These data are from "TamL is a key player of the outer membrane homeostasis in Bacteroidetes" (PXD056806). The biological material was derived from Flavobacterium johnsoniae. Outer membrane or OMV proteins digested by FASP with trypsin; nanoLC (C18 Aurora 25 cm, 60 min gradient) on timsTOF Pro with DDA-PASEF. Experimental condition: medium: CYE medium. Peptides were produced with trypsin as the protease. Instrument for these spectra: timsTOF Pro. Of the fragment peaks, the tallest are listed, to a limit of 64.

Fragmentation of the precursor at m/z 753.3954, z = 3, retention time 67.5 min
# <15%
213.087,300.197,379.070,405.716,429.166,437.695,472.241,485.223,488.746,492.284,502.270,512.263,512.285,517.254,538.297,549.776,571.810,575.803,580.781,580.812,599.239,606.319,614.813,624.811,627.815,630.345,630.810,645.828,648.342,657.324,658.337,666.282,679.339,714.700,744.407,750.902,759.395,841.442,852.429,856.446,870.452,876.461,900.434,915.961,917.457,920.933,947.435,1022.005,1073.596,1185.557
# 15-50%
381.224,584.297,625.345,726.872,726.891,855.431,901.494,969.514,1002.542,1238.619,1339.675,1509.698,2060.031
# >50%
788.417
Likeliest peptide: VVTEKDSPIESATIYLMHPK (0.99)
Monoisotopic mass: 2257.1664 Da; Matched intensity: 53%; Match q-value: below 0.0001; From protein: Outer membrane receptor proteins, mostly Fe transport (SAMN05444388_103225, A0A1M5KUY8); Organism: Flavobacterium johnsoniae; Residues the ladder does not order: E4-S7, H18-K20
Assignments: y6 at 788.417, y3 at 381.224, y8 at 1002.542, b13-H2O at 1339.675, y5 at 625.345, b12-H2O at 1238.619, y7 at 901.494, y18 at 2060.031, b14-H2O²⁺ at 726.891, b11-H2O²⁺ at 584.297, b9 at 969.514, y18-NH3²⁺ at 1022.005, b7 at 759.395, b3 at 300.197, y10²⁺ at 580.812, b13²⁺ at 679.339, b8 at 856.446, y10-H2O²⁺ at 571.810, y9 at 1073.596, y4 at 512.263